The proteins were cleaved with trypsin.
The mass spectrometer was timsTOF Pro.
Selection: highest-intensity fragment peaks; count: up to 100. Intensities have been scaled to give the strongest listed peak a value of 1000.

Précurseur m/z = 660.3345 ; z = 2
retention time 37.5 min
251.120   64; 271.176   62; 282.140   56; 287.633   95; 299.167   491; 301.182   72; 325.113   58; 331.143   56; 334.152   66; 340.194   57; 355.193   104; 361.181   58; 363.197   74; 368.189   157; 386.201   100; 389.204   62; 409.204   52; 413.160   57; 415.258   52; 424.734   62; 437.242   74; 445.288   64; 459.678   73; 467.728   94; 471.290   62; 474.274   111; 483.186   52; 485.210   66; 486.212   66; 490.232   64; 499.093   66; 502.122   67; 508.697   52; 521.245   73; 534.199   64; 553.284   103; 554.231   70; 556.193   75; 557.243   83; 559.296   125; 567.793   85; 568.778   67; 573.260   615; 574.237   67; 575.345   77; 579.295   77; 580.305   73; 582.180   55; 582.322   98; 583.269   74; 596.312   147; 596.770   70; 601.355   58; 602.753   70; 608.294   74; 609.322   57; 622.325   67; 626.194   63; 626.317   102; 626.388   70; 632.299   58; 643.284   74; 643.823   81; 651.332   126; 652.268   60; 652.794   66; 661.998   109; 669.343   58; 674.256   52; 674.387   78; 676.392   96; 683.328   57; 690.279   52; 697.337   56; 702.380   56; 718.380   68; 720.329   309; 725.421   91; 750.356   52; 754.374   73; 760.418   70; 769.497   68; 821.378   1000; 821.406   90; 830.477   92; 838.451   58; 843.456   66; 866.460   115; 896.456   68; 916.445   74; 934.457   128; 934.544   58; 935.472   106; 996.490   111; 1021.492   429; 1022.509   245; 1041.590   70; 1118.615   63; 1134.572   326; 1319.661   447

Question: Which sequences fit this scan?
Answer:
* NALSLTFPDGER [0.99]

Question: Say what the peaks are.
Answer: 271.176 is a3; 282.140 is b3-NH3; 299.167 is b3; 361.181 is y3; 368.189 is b4-H2O; 386.201 is b4; 467.728 is y8(2+); 567.793 is y10(2+); 573.260 is y5; 582.322 is b6-H2O; 651.332 is p-H2O(2+); 720.329 is y6; 821.378 is y7; 916.445 is y8-H2O; 934.457 is y8; 1021.492 is y9; 1134.572 is y10; 1319.661 is p

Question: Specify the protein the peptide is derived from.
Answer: Metal-dependent hydrolase (CCNA_01406, A0A0H3C6G1), residues 45 to 56.